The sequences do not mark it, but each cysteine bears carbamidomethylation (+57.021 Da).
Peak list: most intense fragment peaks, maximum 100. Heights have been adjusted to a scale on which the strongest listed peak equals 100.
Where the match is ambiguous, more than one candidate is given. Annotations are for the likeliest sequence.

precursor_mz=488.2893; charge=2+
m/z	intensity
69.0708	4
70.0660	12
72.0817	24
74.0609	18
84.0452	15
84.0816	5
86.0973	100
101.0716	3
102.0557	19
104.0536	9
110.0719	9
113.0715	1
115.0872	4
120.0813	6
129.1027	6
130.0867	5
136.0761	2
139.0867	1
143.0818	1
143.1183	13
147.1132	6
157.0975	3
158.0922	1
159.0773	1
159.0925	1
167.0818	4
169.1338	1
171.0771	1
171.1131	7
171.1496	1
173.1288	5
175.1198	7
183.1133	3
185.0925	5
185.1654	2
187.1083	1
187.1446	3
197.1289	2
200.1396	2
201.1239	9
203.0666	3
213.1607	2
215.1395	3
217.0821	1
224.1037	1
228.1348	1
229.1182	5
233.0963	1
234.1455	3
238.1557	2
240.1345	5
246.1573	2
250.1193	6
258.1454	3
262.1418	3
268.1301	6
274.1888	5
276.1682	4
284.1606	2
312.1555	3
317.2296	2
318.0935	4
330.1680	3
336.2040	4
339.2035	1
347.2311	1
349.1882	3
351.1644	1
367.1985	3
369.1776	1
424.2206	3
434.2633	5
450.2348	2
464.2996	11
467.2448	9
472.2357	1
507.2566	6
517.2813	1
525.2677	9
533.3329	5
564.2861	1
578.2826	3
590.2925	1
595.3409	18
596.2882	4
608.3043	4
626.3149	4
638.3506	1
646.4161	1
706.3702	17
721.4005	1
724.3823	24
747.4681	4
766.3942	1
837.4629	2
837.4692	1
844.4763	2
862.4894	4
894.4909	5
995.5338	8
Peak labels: Imm-V at 72.0817, Imm-T at 74.0609, Imm-K-NH3 at 84.0816, Imm-L/I at 86.0973, y1-H2O at 129.1027, y1-NH3 at 130.0867, y1 at 147.1132, a2 at 201.1239, b2 at 229.1182, y2 at 234.1455, b3-H2O at 312.1555, b3 at 330.1680, y3 at 347.2311, y4 at 434.2633, y5 at 533.3329, y6 at 646.4161, y7 at 747.4681, y8-H2O at 844.4763, y8 at 862.4894
Proposed peptides:
1. IDTIVSLSK: very high
Chemical formula: C43H78N10O15; Error: -0.8 ppm; Intensity explained: 37%; Bond coverage: 8 of 8; Species: Streptomyces rimosus; Order taken from the database: none

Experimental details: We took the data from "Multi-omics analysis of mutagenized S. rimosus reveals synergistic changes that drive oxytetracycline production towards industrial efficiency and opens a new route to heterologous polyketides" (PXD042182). Species: Streptomyces rimosus subsp. rimosus. Conditions of this sample: material: cells. Enzyme: trypsin. Spectrometer: Q Exactive HF. Processing: isotope clusters collapsed and converted to charge 1; other peaks left as measured.